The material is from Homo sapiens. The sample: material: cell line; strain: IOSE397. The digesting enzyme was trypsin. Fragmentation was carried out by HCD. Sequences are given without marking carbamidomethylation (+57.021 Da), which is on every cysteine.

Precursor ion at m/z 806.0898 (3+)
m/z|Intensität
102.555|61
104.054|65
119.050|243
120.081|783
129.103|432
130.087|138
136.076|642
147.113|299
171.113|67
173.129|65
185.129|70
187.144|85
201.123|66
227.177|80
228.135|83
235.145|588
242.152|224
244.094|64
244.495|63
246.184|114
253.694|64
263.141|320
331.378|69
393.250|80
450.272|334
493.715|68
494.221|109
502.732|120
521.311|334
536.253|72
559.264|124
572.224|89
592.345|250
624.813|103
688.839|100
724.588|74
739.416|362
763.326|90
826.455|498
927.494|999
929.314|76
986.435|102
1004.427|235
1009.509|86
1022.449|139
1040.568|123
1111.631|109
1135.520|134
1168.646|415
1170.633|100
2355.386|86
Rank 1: VYN(deam)GAADAASTLLGAITSFAAGFVK - confident
Molecular formula: C110H170N26O35; Calculated monoisotopic mass: 2415.2322 Da; Mass error: +6.4 ppm; Matched intensity: 78%; Bond coverage: 16 of 24; Protein match: Reduced folate transporter (SLC19A1, P41440); Observed mass: 2415.248 Da; Residues the ladder does not order: V1-Y2, N3-A8, A9-T11
Peak assignments:
  147.113 y1
  246.184 y2
  393.250 y3
  450.272 y4
  521.311 y5
  592.345 y6
  739.416 y7
  826.455 y8
  927.494 y9
  1040.568 y10
  1111.631 y11
  1168.646 y12
  263.141 b2
  763.326 b8
  1022.449 b11
  1135.520 b12
  129.103 y1-H2O
  130.087 y1-NH3
  1004.427 b11-H2O
  235.145 a2
  171.113 int LG
  185.129 int AI
  227.177 int LL
  242.152 int LGA
  244.094 int N(deam)GA
  120.081 Imm-F
  136.076 Imm-Y